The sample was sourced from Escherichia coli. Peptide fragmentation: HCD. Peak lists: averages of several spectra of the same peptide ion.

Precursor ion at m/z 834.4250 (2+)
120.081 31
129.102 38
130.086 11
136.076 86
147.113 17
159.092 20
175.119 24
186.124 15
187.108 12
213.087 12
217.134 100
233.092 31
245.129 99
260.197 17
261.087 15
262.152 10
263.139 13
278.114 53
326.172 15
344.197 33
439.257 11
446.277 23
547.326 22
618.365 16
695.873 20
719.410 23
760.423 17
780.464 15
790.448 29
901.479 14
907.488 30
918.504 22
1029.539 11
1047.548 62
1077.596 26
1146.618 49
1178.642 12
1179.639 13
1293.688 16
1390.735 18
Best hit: YNPFVEQATATWLK
ID confidence: almost certain
Explained intensity: 77%
Bonds covered: 12 of 13
Identified fragments:
120.081 immonium F
129.102 y1-H2O+
130.086 y1-NH3+
136.076 immonium Y
147.113 y1+
159.092 immonium W
217.134 internal-PF-CO
245.129 internal-PF
260.197 y2+
261.087 b2-NH3+
278.114 b2+
344.197 internal-PFV
446.277 y3+
547.326 y4+
618.365 y5+
695.873 y12++
719.410 y6+
790.448 y7+
901.479 y8-NH3+
918.504 y8+
1029.539 y9-H2O+
1047.548 y9+
1146.618 y10+
1293.688 y11+
1390.735 y12+